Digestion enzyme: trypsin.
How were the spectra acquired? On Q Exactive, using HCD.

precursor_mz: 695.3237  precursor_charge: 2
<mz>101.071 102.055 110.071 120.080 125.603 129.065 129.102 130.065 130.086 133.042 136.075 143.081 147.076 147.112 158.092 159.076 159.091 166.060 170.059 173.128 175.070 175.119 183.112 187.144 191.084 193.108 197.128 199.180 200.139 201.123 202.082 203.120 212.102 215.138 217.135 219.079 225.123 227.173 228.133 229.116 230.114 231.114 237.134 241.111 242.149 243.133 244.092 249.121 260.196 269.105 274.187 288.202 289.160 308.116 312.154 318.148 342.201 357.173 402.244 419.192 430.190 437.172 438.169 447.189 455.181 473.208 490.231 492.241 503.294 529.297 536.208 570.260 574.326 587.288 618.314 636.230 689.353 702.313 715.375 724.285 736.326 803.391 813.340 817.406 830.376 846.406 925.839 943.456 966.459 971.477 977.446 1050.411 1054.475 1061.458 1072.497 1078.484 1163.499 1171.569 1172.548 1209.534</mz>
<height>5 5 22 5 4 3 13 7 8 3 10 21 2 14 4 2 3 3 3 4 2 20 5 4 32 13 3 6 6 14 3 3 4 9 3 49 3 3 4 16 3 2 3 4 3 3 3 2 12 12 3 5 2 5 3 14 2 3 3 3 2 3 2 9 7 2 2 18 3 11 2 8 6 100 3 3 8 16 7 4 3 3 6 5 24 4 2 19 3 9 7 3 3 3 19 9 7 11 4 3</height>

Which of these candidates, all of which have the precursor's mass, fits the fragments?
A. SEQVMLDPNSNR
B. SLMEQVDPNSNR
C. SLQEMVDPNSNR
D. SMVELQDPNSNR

D
For the b and y ions, the match counts are 5 for A, 6 for B, 7 for C and 12 for D.

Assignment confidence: very high
Matched peaks: 101.071 is Imm-Q | 102.055 is Imm-E | 158.092 is y1-NH3 | 175.119 is y1 | 191.084 is a2 | 201.123 is int VE-CO | 202.082 is int NS | 203.120 is int MV-CO | 212.102 is int PN | 215.138 is int EL-CO | 219.079 is b2 | 225.123 is int EL-H2O | 229.116 is int VE | 231.114 is int MV | 242.149 is int LQ | 243.133 is int EL | 244.092 is int QD | 289.160 is y2 | 318.148 is b3 | 342.201 is int VEL | 357.173 is int LQD | 419.192 is a4 | 447.189 is b4 | 473.208 is y4-NH3 | 490.231 is y4 | 570.260 is y5-NH3 | 587.288 is y5 | 702.313 is y6 | 813.340 is y7-NH3 | 830.376 is y7 | 943.456 is y8 | 1054.475 is y9-H2O | 1072.497 is y9 | 1171.569 is y10